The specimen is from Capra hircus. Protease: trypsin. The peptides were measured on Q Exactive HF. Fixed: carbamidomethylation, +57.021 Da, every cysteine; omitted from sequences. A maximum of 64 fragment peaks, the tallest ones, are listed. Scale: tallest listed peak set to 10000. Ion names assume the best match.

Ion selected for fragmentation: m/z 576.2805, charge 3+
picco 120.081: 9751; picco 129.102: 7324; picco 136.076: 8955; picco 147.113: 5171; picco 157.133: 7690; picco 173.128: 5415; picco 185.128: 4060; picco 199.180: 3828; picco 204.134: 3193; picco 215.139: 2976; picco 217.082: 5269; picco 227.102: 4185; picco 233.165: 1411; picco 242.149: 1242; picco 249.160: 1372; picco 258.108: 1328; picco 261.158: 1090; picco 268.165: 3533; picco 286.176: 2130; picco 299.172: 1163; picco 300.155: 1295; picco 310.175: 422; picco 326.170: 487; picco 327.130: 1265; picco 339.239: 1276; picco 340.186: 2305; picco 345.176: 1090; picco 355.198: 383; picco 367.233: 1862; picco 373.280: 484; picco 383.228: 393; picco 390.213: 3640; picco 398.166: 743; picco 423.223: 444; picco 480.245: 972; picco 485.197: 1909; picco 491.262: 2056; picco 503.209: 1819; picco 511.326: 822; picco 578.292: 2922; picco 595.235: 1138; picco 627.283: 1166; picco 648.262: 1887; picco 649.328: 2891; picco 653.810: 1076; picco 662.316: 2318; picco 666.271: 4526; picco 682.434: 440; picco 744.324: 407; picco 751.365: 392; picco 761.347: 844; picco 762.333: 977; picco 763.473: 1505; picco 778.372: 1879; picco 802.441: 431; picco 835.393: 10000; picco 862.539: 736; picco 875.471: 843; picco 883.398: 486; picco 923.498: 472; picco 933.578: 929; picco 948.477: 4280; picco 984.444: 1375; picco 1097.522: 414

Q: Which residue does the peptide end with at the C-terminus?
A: That is lysine (K).

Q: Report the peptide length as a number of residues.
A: Residues: 16.

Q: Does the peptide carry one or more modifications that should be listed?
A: No modifications to list.

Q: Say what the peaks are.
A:
835.39  y8
136.08  imm Y
129.10  y1-H2O
147.11  y1
666.27  b6
948.48  y9
390.21  y3
204.13  y2
578.29  y5
649.33  y6
491.26  y4
648.26  b6-H2O
778.37  y7
258.11  int(GEA)
300.16  int(IGE)
299.17  int(NAI)
595.24  b5
762.33  b7-NH3
761.35  b7-H2O

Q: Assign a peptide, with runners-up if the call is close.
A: YSETNAIIGEASTWGK
Estimated confidence: firm, 99%

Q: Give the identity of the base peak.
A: The ion y8 accounts for m/z 835.393: the last 8 residues (GEASTWGK), charge 1+.